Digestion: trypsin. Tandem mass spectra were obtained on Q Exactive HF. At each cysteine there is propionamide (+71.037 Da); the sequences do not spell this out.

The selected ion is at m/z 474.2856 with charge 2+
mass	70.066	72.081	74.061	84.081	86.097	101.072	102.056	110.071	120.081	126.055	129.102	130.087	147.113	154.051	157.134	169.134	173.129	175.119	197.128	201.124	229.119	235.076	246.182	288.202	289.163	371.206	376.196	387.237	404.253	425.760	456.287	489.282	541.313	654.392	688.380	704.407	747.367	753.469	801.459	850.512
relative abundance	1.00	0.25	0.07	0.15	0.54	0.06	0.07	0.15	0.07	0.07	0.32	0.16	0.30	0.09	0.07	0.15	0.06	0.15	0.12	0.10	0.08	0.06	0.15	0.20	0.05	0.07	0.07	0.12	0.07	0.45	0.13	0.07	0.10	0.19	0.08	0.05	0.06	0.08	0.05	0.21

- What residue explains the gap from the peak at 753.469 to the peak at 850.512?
  The gap amounts to 97.043; the matching residue is proline (P) at residue mass 97.053.

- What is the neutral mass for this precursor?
  946.557 Da, which is the difference m/z − 1.00728 multiplied by 2.

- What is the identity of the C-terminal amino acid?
  Lysine, K.

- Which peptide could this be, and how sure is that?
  {"PPVIHSGIK": "secure, 99%"}

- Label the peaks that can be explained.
  70.066 (imm. P), 72.081 (imm. V), 84.081 (imm. K-NH3), 86.097 (imm. L/I), 110.071 (imm. H), 129.102 (y1-H2O), 130.087 (y1-NH3), 147.113 (y1), 169.134 (int. PV-CO), 197.128 (int. PV), 404.253 (y4), 425.760 (y8++), 541.313 (y5), 654.392 (y6), 688.380 (b7), 753.469 (y7), 801.459 (b8), 850.512 (y8)

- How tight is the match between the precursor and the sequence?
  The calculated m/z comes out at 474.2873, for an error of -3.5 ppm.

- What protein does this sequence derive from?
  Uricase (UOX, Q3MHG7), residues 150 to 158.

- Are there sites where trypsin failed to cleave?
  The peptide contains none.

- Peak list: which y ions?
  y1, y4, y5, y6, y7 and y8.